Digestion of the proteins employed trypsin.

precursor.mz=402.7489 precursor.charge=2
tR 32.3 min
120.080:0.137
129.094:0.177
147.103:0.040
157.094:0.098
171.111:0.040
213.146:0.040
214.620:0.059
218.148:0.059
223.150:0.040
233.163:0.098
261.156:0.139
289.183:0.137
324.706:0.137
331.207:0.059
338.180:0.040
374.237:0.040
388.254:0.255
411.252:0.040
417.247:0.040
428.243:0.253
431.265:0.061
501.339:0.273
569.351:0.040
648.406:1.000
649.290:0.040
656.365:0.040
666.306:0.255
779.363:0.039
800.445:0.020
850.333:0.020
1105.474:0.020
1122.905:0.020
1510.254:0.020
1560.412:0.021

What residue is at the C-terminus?
Lysine, symbol K.

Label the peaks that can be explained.
y2 (218.148), y3 (289.183), y4 (388.254), y5 (501.339), y6 (648.406), y6++ (324.706), y7++ (374.237), b2 (157.094), b4 (417.247), b6-H2O (569.351), internal-VA (171.111), internal-FI-CO (233.163), internal-FI (261.156), internal-FIVA (431.265), immonium F (120.080)

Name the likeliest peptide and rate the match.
{"GVFIVAAK": 0.99}